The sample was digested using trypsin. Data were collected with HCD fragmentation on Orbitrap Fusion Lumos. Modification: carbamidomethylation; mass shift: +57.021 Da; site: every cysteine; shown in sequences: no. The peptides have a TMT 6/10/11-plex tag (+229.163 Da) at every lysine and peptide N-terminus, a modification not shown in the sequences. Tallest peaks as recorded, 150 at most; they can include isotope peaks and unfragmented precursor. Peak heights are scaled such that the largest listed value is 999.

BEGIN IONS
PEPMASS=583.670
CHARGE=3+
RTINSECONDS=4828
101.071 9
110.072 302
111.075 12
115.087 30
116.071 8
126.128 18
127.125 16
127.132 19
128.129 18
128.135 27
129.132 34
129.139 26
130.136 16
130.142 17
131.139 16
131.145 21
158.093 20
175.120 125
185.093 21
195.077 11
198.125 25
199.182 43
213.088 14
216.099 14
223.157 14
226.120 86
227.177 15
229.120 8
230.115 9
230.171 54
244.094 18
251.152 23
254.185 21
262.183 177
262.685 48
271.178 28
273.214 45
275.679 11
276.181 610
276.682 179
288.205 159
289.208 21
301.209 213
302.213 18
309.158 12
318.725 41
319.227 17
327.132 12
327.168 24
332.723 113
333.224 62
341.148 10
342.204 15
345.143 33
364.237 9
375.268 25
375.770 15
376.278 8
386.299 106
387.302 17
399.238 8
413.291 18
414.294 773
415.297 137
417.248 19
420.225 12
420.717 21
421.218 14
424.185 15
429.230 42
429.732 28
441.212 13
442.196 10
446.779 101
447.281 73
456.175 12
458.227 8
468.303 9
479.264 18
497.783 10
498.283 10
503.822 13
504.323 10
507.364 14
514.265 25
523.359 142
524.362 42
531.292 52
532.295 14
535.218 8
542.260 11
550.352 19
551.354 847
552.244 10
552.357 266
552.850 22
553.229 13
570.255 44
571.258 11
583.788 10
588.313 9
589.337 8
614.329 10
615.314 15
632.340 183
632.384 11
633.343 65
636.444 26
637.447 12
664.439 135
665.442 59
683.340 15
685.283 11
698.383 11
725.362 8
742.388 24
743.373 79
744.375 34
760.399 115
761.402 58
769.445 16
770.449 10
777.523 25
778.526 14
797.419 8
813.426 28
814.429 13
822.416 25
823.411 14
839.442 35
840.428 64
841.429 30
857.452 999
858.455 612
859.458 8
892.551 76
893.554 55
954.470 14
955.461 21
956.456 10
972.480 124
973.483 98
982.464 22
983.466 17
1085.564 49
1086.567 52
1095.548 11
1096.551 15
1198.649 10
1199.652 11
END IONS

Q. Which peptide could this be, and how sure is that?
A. AIHLIDPQTNEIR
Probability correct: 0.99
Alternative assignments: none in contention

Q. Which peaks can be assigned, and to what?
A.
imm. Q 101.071
imm. H 110.072
imm. H isotope 111.075
tag reporter 126.128
tag reporter 127.125
tag reporter 127.132
tag reporter 128.129
tag reporter 128.135
tag reporter 129.132
tag reporter 129.139
tag reporter 130.136
tag reporter 130.142
tag reporter 131.139
tag reporter 131.145
y1-NH3 158.093
y1 175.120
internal DP-CO 185.093
internal PQ-CO 198.125
internal LI-CO 199.182
internal DP 213.088
internal TN 216.099
internal IH-CO 223.157
internal PQ 226.120
internal LI 227.177
internal ID 229.120
internal QT 230.115
cleaved tag 230.171
internal NE 244.094
internal IH 251.152
y2-NH3 271.178
a1 273.214
b3^2 276.181
b3^2 isotope 276.682
y2 288.205
y2 isotope 289.208
b1 301.209
b1 isotope 302.213
internal PQT-H2O 309.158
internal TNE-H2O 327.132
internal PQT 327.168
b4^2 332.723
b4^2 isotope 333.224
internal DPQ 341.148
internal LID 342.204
internal TNE 345.143
internal IHL 364.237
a2 386.299
a2 isotope 387.302
y3-H2O 399.238
b2 414.294
b2 isotope 415.297
y3 417.248
y7-H2O^2 420.225
y7-NH3^2 420.717
y7-NH3^2 isotope 421.218
y7^2 429.230
y7^2 isotope 429.732
internal PQTN 441.212
internal DPQT 442.196
b6^2 446.779
b6^2 isotope 447.281
internal TNEI 458.227
internal HLID 479.264
y4-NH3 514.265
a3 523.359
a3 isotope 524.362
y4 531.292
y4 isotope 532.295
b3 551.354
b3 isotope 552.357
internal PQTNE 570.255
internal PQTNE isotope 571.258
y5-H2O 614.329
y5-NH3 615.314
y5 632.340
y5 isotope 633.343
a4 636.444
a4 isotope 637.447
b4 664.439
b4 isotope 665.442
internal PQTNEI 683.340
y6-H2O 742.388
y6-NH3 743.373
y6-NH3 isotope 744.375
y6 760.399
y6 isotope 761.402
b5 777.523
b5 isotope 778.526
y7-H2O 839.442
y7-NH3 840.428
y7-NH3 isotope 841.429
y7 857.452
y7 isotope 858.455
y7 2nd isotope 859.458
b6 892.551
b6 isotope 893.554
y8-H2O 954.470
y8-NH3 955.461
y8-NH3 isotope 956.456
y8 972.480
y8 isotope 973.483
y9 1085.564
y9 isotope 1086.567
y10 1198.649
y10 isotope 1199.652

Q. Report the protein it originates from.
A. Hydrogen:quinone oxidoreductase (Dhaf_2742, B8FWF6), residues 501 to 513.

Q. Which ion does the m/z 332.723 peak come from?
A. The peak at m/z 332.723 is assigned to b4^2, which represents the first 4 residues (AIHL), charge 2+.

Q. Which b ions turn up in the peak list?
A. b1, b2, b3, b4, b5 and b6.

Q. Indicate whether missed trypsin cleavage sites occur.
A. No missed sites.